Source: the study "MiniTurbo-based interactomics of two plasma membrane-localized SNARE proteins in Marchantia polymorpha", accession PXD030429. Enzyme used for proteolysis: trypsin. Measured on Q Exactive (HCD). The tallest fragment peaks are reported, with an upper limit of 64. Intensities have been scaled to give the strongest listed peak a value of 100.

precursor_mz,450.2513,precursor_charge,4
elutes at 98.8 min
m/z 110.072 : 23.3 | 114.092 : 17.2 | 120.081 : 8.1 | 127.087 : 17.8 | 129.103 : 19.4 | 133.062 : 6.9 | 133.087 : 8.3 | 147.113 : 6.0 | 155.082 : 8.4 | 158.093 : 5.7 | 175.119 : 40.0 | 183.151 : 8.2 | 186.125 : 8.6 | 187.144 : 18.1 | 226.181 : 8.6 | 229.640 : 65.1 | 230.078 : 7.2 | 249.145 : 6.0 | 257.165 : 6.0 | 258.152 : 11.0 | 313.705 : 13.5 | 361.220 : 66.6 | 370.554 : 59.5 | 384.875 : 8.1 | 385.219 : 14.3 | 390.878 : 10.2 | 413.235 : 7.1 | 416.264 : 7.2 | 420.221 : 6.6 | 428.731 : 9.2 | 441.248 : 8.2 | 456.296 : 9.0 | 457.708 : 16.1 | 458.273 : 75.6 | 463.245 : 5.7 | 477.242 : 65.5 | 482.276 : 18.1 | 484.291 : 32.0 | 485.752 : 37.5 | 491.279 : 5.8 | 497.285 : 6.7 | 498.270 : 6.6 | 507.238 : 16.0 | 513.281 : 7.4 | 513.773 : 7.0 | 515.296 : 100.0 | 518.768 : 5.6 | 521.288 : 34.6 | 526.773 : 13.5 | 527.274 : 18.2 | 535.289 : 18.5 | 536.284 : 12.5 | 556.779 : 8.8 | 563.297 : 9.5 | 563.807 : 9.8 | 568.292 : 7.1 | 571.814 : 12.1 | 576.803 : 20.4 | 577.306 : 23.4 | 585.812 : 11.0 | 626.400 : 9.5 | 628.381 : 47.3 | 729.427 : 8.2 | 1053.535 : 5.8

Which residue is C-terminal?
Arginine, i.e. R.

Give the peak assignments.
175.119 = y1 +R; 361.220 = y3 +SV; 458.273 = y4 +P; 229.640 = y4²⁺; 515.296 = y5 +G; 258.152 = y5²⁺; 628.381 = y6 +L; 729.427 = y7 +T; 385.219 = b3 +VRE; 484.291 = b4 +V; 428.731 = b7²⁺ +KED; 485.752 = b8²⁺ +N; 535.289 = b9²⁺ +V; 585.812 = b10²⁺ +T; 390.878 = b10³⁺; 158.093 = y1-NH3; 257.165 = y2-NH3; 441.248 = y4-NH3; 497.285 = y5-H2O; 498.270 = y5-NH3; 249.145 = y5-H2O²⁺; 420.221 = b7-NH3²⁺; 477.242 = b8-NH3²⁺; 526.773 = b9-NH3²⁺; 576.803 = b10-H2O²⁺; 456.296 = a4; 127.087 = int GP-CO; 155.082 = int GP; 230.078 = int DN; 577.306 = b10-H2O²⁺+i

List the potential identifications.
VREVKEDNVTLGPSVR (99%)

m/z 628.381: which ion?
m/z 628.381, ion y6, the last 6 residues (LGPSVR), charge 1+.

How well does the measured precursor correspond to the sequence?
The calculated value is m/z 450.2509, and the resulting error is +0.9 ppm.

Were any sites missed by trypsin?
Total missed: 2 (after R2 and K5).

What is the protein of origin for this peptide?
40S ribosomal protein S14 (AXG93_2167s1260, A0A176W5Q9), residues 7 to 22.